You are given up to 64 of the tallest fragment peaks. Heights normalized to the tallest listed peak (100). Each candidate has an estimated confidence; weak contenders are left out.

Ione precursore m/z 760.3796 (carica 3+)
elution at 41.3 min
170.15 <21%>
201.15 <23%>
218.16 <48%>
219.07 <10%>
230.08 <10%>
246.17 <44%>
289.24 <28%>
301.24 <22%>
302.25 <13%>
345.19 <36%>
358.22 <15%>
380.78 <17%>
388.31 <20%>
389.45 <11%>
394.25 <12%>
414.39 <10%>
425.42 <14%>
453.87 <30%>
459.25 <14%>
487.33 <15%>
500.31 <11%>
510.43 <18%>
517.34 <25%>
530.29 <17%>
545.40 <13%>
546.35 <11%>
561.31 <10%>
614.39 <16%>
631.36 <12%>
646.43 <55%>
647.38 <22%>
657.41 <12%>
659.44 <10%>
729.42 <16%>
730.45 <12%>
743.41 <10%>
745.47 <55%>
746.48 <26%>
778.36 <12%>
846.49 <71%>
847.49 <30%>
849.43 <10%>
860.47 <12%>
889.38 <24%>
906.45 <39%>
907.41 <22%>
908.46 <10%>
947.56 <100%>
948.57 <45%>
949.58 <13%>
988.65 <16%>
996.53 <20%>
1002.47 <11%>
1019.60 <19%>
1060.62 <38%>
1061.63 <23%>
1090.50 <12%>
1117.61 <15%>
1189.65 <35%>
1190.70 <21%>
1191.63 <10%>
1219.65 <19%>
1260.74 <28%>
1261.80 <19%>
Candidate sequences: {"NMVNATM[Oxidation]AGLAELTTVEEVAAK": "99%"}
Modifications: oxidation on M7
Theoretical neutral mass: 2278.1185 Da
Mass error: -0.7 ppm
Explained intensity: 73%
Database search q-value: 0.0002
Residues whose order the peaks leave open: N1-M2, A21-K22
Assigned peaks: 947.56 y9+ | 846.49 y8+ | 646.43 y6+ | 745.47 y7+ | 218.16 y2+ | 948.57 y9+ 13C | 246.17 b2+ | 906.45 b9+ | 1060.62 y10+ | 345.19 b3+ | 1189.65 y11+ | 453.87 b9++ | 847.49 y8+ 13C | 289.24 y3+ | 1260.74 y12+ | 746.48 y7+ 13C | 517.34 y5+ | 889.38 b9-NH3+ | 201.15 y2-NH3+ | 1061.63 y10+ 13C | 647.38 y6+ 13C | 907.41 b9+ 13C | 1190.70 y11+ 13C | 388.31 y4+ | 1219.65 b12+ | 1261.80 y12+ 13C | 1019.60 b10+ | 530.29 b5+ | 459.25 b4+ | 631.36 b6+ | 778.36 b7+ | 1090.50 b11+ | 1002.47 b10-NH3+ | 500.31 y5-NH3+ | 849.43 b8+

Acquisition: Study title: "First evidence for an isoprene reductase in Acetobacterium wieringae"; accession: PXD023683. Conditions of this sample: organism: enrichment culture (Acetobacterium wieringae and Comamonas sp.); material: cells; medium: H2/bicarbonate minimal medium; treatment: isoprene; time: 10 days. Protease for the digest: trypsin. Note that the data were acquired on Orbitrap Fusion Lumos with HCD fragmentation. Low-resolution MS/MS; allow 0.5 m/z on fragment masses.